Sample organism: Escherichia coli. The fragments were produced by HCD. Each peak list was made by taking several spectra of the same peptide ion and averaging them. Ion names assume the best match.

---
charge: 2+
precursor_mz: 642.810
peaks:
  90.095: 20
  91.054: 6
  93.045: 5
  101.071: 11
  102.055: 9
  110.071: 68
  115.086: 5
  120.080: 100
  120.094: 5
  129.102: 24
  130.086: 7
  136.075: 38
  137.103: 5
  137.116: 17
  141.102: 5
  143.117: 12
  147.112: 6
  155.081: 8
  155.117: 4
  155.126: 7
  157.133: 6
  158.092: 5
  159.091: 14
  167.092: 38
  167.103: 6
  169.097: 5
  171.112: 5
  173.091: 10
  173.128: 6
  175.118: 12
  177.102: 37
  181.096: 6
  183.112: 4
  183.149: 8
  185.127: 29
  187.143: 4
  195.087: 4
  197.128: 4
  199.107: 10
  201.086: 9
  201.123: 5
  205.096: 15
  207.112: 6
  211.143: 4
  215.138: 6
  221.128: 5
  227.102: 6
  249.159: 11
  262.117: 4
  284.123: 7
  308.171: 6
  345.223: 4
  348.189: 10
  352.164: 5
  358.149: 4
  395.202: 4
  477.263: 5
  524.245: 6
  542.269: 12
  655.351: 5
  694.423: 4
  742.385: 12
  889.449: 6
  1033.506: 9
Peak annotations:
110.071 → imm(H)
120.080 → imm(F)
136.075 → imm(Y)
177.102 → a2
205.096 → b2
262.117 → b3
348.189 → internal FSL
395.202 → y2
542.269 → internal FSLH(+57.02)
Proposed peptide: GFGSFSLH(+57.02)YR(+57.02), 0.90
Modified residues: carbamidomethylation on H8 and carbamidomethylation on R10
Formula: C59H81N17O16
Order taken from the database: G1-F2, S4-H8, Y9-R10